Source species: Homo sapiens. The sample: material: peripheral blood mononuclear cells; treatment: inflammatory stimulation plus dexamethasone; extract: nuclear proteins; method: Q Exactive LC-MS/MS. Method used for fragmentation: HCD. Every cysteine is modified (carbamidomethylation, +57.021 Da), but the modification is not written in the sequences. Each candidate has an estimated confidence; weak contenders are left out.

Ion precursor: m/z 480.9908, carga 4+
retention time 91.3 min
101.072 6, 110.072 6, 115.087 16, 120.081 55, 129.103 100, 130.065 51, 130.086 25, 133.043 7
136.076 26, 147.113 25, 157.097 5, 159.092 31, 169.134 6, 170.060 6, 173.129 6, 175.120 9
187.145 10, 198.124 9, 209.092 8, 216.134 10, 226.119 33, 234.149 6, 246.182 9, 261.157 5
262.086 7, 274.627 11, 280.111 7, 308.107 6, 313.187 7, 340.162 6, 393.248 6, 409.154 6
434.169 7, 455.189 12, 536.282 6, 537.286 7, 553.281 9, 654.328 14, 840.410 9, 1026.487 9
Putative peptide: PQNDKPSKWWTCFVK
Conf.: confident, 99%
Modified residues: only the fixed ones; Calculated monoisotopic mass: 1919.9352 Da; Mass error: -0.6 ppm; Intensity explained: 69%; Cleavages seen: 10 of 14; From protein: Actin-related protein 2/3 complex subunit 3 (ARPC3, O15145); Location: 151-165; Taxon: Homo sapiens; Order not shown by the fragments: P1-Q2, K5-K8
Annotation: 101.072 (Q immonium), 120.081 (F immonium), 129.103 (y(1)-H2O), 130.086 (y(1)-NH3), 133.043 (C(cam) immonium), 147.113 (y(1)), 159.092 (W immonium), 198.124 (a(2)), 209.092 (b(2)-NH3), 216.134 (SK internal), 226.119 (b(2)), 246.182 (y(2)), 262.086 (TC internal), 280.111 (CF-CO internal), 308.107 (CF internal), 313.187 (KPS internal), 340.162 (b(3)), 393.248 (y(3)), 409.154 (TCF internal), 455.189 (b(4)), 553.281 (y(4)), 654.328 (y(5)), 840.410 (y(6)), 1026.487 (y(7))